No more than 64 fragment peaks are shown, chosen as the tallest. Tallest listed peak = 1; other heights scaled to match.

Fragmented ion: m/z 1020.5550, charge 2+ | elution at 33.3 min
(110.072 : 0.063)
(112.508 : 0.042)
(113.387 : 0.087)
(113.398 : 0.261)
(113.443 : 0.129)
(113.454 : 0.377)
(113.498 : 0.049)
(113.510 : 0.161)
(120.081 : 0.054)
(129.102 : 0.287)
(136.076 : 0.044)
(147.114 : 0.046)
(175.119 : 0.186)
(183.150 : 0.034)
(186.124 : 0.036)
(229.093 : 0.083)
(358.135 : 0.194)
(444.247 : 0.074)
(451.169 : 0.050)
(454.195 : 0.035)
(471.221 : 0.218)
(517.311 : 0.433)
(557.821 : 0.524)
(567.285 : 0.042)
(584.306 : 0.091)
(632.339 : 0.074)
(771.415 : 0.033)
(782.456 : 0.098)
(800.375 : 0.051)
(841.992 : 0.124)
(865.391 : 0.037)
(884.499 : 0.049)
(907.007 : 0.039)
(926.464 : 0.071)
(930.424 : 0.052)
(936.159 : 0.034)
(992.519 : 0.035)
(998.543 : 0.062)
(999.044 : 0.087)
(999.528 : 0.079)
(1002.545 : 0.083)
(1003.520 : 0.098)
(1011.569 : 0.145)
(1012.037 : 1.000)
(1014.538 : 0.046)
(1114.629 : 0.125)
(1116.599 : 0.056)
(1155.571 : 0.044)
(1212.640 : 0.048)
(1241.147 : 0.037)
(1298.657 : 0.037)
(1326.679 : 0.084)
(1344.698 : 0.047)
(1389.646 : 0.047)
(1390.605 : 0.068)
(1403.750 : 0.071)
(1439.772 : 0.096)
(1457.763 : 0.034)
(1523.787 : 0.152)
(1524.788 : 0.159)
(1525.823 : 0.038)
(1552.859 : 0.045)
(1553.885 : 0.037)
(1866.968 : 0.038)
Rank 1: NNELILNDNVIRDTIGAR
Probability: 0.65
Alternatives: NNELILNDNVLRDTIGAR (0.25)
These differ only by I and L, which have the same mass.
Peak assignments under the best match: {"1012.037": "precursor-NH3 2+", "557.821": "y10 2+", "517.311": "y5", "471.221": "b4", "358.135": "b3", "175.119": "y1", "1524.788": "b13 13C", "1523.787": "b13", "1114.629": "y10", "841.992": "y15 2+", "1439.772": "y13-NH3", "584.306": "b5", "1326.679": "y12-NH3", "229.093": "b2", "632.339": "y6", "926.464": "b8", "884.499": "y8-NH3", "1212.640": "y11-NH3", "1552.859": "y14-NH3", "567.285": "b5-NH3", "454.195": "b4-NH3", "771.415": "y7-NH3"}

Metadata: Species in the dataset: Nitratidesulfovibrio vulgaris str. Hildenborough and Methanococcus maripaludis S2. Stationary-phase cells pelleted, washed, sonicated in Tris; 100 µg protein reduced, alkylated and trypsin-digested by protein aggregation capture; peptides analysed by EASY nanoLC1000 with Orbitrap Exploris 480 MS/MS, label-free. Conditions of this sample: treatment: monoculture; material: whole cells; medium: CCMA medium, anaerobic, 37 °C; time: stationary phase. Proteins were proteolysed with trypsin. Instrument: Orbitrap Exploris 480; fragmentation: HCD.